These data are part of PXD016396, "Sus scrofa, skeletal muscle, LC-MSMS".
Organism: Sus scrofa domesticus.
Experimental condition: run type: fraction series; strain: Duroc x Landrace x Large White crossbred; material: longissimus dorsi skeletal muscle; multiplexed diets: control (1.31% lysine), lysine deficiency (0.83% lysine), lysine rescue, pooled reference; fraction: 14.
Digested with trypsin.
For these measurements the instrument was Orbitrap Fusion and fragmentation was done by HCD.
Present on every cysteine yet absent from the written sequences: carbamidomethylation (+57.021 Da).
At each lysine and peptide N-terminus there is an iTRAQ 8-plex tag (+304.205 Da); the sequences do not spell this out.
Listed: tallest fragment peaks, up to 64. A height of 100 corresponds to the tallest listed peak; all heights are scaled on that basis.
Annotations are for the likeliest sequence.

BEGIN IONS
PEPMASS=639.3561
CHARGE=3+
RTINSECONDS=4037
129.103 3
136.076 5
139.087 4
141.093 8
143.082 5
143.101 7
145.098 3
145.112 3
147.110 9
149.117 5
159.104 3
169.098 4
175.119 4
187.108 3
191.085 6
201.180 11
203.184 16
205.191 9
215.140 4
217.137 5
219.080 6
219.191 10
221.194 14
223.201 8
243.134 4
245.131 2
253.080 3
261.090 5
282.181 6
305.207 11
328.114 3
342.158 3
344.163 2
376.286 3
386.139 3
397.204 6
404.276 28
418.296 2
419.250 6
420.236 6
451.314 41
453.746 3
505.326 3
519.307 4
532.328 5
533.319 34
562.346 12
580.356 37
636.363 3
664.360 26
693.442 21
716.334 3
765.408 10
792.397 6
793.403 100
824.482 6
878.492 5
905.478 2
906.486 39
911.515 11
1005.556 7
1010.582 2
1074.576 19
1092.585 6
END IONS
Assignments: y1 +K 451.314, y2 +E 580.356, y3 +L 693.442, y4 +M 824.482, y5 +S 911.515, y6 +V 1010.582, b1 +V 404.276, b2 +E 533.319, b3 +M 664.360, b4 +E 793.403, b5 +I 906.486, b6 +V 1005.556, b7 +S 1092.585, y2-H2O 562.346, b7-H2O 1074.576, a1 376.286, a2 505.326, a3 636.363, a4 765.408, a5 878.492, int. VS-H2O 169.098, int. VS 187.108, int. SM-CO 191.085, int. EI-CO 215.140, int. ML-CO 217.137, int. SM 219.080, int. EI 243.134, int. ML 245.131, int. EM 261.090
Possible identities:
#1 VEMEIVSMLEK | 99%
Mods: only the fixed ones | Precursor mass error: -8.1 ppm | Cleavages seen: 10 of 10 | Stretches of unproven order: none